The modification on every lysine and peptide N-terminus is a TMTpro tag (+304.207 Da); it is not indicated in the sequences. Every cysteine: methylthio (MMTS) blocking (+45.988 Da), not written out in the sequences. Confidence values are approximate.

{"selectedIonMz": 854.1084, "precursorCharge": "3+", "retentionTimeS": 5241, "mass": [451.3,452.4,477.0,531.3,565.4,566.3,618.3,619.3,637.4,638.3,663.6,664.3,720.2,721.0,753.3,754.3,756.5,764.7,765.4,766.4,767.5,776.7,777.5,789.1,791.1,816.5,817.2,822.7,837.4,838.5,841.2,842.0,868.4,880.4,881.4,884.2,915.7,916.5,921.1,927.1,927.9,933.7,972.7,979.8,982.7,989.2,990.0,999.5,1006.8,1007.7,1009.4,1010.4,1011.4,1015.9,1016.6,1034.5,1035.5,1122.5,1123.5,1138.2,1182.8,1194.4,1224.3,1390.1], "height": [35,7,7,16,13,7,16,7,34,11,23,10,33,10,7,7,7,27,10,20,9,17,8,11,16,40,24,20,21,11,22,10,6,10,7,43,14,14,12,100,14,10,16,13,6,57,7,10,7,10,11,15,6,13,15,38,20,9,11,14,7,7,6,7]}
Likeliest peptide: IIGVHQEDELLECLSPATSR
Estimated confidence: confident, 99%
Alternatives: nothing close
Calculated mass: 2559.2997 Da | Matched intensity: 19% | Cleavages seen: 6 of 19 | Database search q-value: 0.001 | Measured neutral mass: 2559.303 Da | Residues the ladder does not order: I1-Q6, E7-E9, L14-R20
Ions assigned: 720.2 b10^2+ | 663.6 b9^2+ | 841.2 b12^2+ | 776.7 b11^2+ | 618.3 y6 or y11^2+ | 531.3 y5 or b2 | 915.7 b13^2+ | 1015.9 b15^2+ or y18^2+ | 1009.4 y9 | 880.4 y8 | 1122.5 y10 | 881.4 y8 iso1 | 477.0 b6^2+

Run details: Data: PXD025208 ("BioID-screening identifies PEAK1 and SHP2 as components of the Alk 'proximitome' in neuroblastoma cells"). Sample: Homo sapiens. Sample details: strain: neuroblastoma cell line expressing inducible ALK-BirA*; material: cells; extract: streptavidin pull-down of biotinylated proteins. The sample was digested using trypsin. Note that the data were acquired on Orbitrap Fusion Lumos with CID fragmentation. The fragment scans are low resolution (about ±0.5 m/z).